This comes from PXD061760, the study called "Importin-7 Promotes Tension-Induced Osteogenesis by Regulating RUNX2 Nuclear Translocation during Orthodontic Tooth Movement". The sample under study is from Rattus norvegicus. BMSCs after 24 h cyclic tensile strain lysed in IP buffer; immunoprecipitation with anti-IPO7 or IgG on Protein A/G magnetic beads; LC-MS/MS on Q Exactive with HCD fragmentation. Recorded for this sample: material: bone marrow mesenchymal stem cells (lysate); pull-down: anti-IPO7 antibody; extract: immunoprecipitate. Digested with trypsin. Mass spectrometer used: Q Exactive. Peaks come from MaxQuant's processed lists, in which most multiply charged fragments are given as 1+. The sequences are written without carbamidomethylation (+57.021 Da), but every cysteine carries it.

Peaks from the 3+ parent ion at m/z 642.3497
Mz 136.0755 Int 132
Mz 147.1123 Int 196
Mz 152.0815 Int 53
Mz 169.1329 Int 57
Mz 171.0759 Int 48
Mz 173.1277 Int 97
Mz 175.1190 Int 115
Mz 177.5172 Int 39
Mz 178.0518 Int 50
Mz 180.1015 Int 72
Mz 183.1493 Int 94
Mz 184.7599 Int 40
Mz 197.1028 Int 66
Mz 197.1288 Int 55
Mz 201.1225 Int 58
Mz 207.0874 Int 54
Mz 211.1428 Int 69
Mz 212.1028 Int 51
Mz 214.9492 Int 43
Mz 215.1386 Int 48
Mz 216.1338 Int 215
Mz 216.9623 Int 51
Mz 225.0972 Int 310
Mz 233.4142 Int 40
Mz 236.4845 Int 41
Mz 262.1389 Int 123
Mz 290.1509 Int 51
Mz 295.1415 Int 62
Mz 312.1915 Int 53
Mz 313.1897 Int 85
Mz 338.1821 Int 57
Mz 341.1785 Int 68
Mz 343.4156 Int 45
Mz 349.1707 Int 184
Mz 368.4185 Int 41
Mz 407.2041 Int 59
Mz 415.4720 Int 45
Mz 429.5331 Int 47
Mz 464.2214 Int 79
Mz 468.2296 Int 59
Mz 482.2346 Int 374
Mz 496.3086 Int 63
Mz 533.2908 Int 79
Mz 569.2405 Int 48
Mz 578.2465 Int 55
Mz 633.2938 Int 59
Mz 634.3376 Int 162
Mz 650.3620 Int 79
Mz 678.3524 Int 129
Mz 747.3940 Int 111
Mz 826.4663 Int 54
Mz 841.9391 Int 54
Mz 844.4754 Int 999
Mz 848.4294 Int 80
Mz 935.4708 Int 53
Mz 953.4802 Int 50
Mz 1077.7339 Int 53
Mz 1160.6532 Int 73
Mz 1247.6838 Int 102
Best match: HSISGPVSTSKPLTALSDK
Certainty: near certain
Next best: nothing close
PTMs: none
Formula: C83H141N23O29
Precursor error: +0.4 ppm
Matched intensity: 73%
Cleavages seen: 12 of 18
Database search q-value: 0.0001
Protein's organism: Rattus norvegicus
Order not fixed by the main ion series: H1-S2, S4-G5, T9-K11, P12-L13, A15-L16
What each peak is: 147.11 = y1, 169.13 = int. PV-CO, 173.13 = int. SI-CO, 183.15 = int. PL-CO, 197.10 = a2, 197.13 = int. PV, 201.12 = int. SI, 207.09 = b2-H2O, 211.14 = int. PL, 215.14 = int. LT, 216.13 = int. SK, 225.10 = b2, 262.14 = y2, 290.15 = b6++, 312.19 = int. PLT, 338.18 = b3, 341.18 = int. SGPV, 349.17 = y3, 407.20 = b4-H2O, 464.22 = b5-H2O, 468.23 = b10-H2O++, 482.23 = b5, 496.31 = int. PLTAL, 533.29 = y5, 634.34 = y6, 650.36 = a7, 678.35 = b7, 826.47 = y8-H2O, 844.48 = y8, 848.43 = b9-H2O, 1160.65 = y11, 1247.68 = y12